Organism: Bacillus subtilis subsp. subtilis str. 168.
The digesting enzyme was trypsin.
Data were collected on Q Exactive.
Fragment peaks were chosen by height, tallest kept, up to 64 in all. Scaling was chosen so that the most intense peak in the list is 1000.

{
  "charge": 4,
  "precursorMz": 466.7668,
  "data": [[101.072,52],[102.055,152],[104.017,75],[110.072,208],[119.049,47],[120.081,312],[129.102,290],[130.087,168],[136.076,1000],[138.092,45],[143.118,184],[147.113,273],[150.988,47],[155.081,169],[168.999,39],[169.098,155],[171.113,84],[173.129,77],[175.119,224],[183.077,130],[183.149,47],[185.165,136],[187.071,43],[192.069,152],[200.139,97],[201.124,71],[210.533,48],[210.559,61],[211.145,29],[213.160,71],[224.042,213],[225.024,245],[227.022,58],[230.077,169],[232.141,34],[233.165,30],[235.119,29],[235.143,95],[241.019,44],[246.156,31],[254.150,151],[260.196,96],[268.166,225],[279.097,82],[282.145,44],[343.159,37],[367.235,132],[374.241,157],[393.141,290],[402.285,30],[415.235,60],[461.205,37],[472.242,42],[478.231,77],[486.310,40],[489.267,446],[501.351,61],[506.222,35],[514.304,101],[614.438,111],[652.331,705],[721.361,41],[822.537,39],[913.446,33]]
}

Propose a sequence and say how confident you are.
PAVVFVENGEAHLVVKR (firm, 99%)

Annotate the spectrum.
102.055 is immonium E, 110.072 is immonium H, 120.081 is immonium F, 169.098 is b2, 175.119 is y1, 268.166 is b3, 367.235 is b4, 402.285 is y3, 486.310 is a5, 501.351 is y4, 514.304 is b5, 614.438 is y5, 822.537 is y7

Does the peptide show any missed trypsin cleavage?
1; cleavage was missed after K16.

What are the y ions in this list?
y1, y3, y4, y5 and y7.